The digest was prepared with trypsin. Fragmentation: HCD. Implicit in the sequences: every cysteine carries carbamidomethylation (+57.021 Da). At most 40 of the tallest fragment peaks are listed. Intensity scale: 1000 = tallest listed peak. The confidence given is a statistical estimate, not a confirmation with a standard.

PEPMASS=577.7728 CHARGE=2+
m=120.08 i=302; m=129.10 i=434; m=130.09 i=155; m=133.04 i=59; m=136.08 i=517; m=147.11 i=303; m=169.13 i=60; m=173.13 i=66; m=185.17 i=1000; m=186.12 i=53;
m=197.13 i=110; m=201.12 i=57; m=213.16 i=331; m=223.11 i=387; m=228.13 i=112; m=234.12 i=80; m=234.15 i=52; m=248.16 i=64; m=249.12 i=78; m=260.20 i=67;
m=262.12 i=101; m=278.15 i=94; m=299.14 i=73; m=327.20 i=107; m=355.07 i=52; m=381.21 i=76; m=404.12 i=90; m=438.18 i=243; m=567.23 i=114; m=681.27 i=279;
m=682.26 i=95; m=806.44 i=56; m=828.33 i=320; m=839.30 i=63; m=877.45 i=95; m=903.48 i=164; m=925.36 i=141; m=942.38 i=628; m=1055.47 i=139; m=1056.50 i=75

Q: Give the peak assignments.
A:
* 120.08 = imm F
* 129.10 = y1-H2O
* 130.09 = y1-NH3
* 133.04 = imm C(cam)
* 147.11 = y1
* 185.17 = a2
* 213.16 = b2
* 228.13 = internal LN
* 234.12 = internal NF-CO
* 262.12 = internal NF
* 278.15 = y2
* 327.20 = b3
* 404.12 = internal NEC
* 438.18 = y3
* 567.23 = y4
* 681.27 = y5
* 828.33 = y6
* 925.36 = y7-NH3
* 942.38 = y7
* 1055.47 = y8

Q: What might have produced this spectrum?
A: {"VLNFNECMK": "99%"}

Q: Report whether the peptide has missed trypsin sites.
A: Zero.